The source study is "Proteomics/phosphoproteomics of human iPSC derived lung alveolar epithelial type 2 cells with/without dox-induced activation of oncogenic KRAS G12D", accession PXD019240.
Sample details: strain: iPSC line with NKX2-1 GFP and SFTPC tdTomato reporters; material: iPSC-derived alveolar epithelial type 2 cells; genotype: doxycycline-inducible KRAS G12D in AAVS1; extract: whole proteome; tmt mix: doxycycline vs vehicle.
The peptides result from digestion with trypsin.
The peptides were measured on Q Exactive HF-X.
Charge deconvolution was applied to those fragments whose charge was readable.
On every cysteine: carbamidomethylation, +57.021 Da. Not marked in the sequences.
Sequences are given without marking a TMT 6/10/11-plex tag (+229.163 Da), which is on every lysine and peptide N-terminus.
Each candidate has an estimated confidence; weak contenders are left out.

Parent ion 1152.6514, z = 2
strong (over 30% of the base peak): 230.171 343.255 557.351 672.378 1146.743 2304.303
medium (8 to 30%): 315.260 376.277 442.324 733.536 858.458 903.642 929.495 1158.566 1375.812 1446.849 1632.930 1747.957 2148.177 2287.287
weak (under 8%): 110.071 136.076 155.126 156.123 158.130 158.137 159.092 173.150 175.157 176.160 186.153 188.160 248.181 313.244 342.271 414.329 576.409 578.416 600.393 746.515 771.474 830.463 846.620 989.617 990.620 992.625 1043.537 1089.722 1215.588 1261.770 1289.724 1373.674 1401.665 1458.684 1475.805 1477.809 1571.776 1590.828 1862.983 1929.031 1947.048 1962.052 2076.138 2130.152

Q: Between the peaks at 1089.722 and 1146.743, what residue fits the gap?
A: Taking the difference yields 57.021, in agreement with glycine (G), residue mass 57.021.

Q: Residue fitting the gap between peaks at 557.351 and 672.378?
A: Observed difference: 115.027. Matching residue: aspartate (D). Residue mass: 115.027.

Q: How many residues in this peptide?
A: 14 residues.

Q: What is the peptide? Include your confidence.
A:
1. IVDDWANDGWGLKK (prob. 99%)

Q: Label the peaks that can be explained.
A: 159.092 is imm. W, 230.171 is intact tag, 315.260 is a1, 343.255 is b1, 376.277 is y1, 414.329 is a2, 442.324 is b2, 557.351 is b3, 672.378 is b4, 733.536 is y2, 830.463 is a5, 846.620 is y3, 858.458 is b5, 903.642 is y4, 929.495 is b6, 1043.537 is b7, 1089.722 is y5, 1146.743 is y6, 1158.566 is b8, 1215.588 is b9, 1261.770 is y7, 1373.674 is a10, 1375.812 is y8, 1401.665 is b10, 1446.849 is y9, 1458.684 is b11, 1571.776 is b12, 1632.930 is y10, 1747.957 is y11, 1862.983 is y12, 1929.031 is b13, 1962.052 is y13, 2304.303 is parent

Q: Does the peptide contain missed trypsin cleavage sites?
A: The chain stayed uncut after K13, which makes 1.

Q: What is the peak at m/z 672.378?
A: The annotation at m/z 672.378 is b4, which stands for the first 4 residues (IVDD), charge 1+.

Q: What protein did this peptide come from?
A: Calnexin (CANX, P27824), residues 446 to 459.

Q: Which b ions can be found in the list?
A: b1, b2, b3, b4, b5, b6, b7, b8, b9, b10, b11, b12 and b13.